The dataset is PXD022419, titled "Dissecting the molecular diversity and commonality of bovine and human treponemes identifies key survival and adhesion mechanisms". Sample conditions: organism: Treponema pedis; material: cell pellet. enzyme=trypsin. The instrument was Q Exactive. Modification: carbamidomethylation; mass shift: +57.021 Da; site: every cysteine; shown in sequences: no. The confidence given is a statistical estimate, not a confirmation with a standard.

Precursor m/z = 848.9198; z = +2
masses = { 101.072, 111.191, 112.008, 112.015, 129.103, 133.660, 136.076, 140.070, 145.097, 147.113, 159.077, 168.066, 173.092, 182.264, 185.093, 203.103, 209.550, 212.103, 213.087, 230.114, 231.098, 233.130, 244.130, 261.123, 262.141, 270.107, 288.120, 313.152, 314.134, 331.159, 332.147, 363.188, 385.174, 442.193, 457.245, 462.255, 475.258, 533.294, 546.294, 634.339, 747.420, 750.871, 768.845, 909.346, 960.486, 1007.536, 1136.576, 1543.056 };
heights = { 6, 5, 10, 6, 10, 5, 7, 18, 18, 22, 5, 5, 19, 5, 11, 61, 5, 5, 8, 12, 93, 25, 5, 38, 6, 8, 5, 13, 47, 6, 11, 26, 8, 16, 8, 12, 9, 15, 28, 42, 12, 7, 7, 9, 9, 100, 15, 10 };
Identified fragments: 147.113 is y1 | 262.141 is y2 | 363.188 is y3 | 462.255 is y4 | 533.294 is y5 | 634.339 is y6 | 747.420 is y7 | 1007.536 is y9 | 1136.576 is y10 | 231.098 is b2 | 332.147 is b3 | 129.103 is y1-H2O | 244.130 is y2-H2O | 213.087 is b2-H2O | 314.134 is b3-H2O | 385.174 is b4-H2O | 442.193 is b5-H2O | 203.103 is a2 | 145.097 is internal-TA-CO | 159.077 is internal-GT | 173.092 is internal-TA | 212.103 is internal-TAG-H2O | 230.114 is internal-TAG | 233.130 is internal-PY-CO | 261.123 is internal-PY | 270.107 is internal-GTE-H2O | 288.120 is internal-GTE | 331.159 is internal-TAGT | 475.258 is internal-PYIT | 546.294 is internal-PYITA | 136.076 is imm Y
Candidate peptides: {"TETAGTEPYITAVTDK": 0.99}
Chemical formula: C73H117N17O29
Calculated monoisotopic mass: 1695.8203 Da
Precursor mass error: +2.8 ppm
Cleavages seen: 11 of 15
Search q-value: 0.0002
Order not fixed by the main ion series: T1-E2, A4-T6, P8-Y9